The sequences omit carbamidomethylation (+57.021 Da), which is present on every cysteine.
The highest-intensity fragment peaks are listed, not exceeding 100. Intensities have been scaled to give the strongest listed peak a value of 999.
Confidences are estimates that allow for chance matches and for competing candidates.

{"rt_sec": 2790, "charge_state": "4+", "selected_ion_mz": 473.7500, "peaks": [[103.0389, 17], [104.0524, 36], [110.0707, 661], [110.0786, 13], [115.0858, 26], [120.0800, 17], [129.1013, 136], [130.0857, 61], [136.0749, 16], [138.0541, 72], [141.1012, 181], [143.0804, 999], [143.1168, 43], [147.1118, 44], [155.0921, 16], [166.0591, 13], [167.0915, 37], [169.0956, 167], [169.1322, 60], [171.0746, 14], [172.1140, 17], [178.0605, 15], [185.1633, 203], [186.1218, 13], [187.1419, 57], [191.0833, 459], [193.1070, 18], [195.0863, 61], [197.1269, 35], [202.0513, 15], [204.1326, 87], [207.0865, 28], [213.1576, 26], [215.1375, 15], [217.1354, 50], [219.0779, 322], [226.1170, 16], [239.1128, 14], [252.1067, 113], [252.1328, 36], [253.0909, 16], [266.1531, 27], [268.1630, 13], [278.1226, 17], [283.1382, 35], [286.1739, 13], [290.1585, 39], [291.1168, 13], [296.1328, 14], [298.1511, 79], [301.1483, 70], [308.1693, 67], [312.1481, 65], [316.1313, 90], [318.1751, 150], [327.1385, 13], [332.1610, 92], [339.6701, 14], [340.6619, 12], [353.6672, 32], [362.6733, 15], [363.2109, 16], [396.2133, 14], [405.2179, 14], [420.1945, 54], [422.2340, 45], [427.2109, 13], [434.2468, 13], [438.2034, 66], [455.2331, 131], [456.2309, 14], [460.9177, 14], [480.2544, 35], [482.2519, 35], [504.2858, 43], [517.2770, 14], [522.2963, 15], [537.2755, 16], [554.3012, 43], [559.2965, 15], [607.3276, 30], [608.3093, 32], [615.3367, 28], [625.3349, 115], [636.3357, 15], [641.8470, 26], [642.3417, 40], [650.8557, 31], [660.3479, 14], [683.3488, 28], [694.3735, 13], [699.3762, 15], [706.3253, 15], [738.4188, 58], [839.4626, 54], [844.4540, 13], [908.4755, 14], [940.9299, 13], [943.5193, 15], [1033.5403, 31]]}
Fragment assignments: 147.1118 = y(1) +K; 204.1326 = y(2) +G; 318.1751 = y(3) +N; 455.2331 = y(4) +H; 554.3012 = y(5) +V; 625.3349 = y(6) +A; 738.4188 = y(7) +I; 839.4626 = y(8) +T; 1033.5403 = y(10) +GH; 517.2770 = y(10)^2; 219.0779 = b(2) +SM; 332.1610 = b(3) +I; 129.1013 = y(1)-18; 130.0857 = y(1)-17; 186.1218 = y(2)-18; 301.1483 = y(3)-17; 438.2034 = y(4)-17; 537.2755 = y(5)-17; 608.3093 = y(6)-17; 480.2544 = y(9)-17^2; 191.0833 = a(2); 141.1012 = int(PA-28); 167.0915 = int(GH-28); 169.0956 = int(PA); 169.1322 = int(VP-28); 185.1633 = int(IV-28); 187.1419 = int(TI-28); 195.0863 = int(GH); 197.1269 = int(VP); 213.1576 = int(IV); 215.1375 = int(TI); 239.1128 = int(HT); 252.1067 = int(HN); 268.1630 = int(VPA); 278.1226 = int(GHT-18); 286.1739 = int(TIA); 296.1328 = int(GHT); 308.1693 = int(LGH); 316.1313 = int(PAM[Oxidation]); 104.0524 = M immonium; 110.0707 = H immonium
Top candidate: SMIVPAM[Oxidation]LGHTIAVHNGK
Probability correct: 0.99
Precursor mass error: -5.2 ppm | Bond coverage: 11 of 17 | Source protein: Small ribosomal subunit protein uS19 (rpsS, Q9L0D6) | Order taken from the database: S1-M2, V4-L8, G9-H10

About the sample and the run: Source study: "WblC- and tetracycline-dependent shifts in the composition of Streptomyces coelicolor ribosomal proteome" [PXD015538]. The material is from Streptomyces coelicolor A3(2). Sample details: strain: A3(2); material: 70S ribosome fraction; genotype: wild type; treatment: untreated. The peptides come from proteins digested with trypsin. Instrument = Q Exactive; fragmentation = HCD.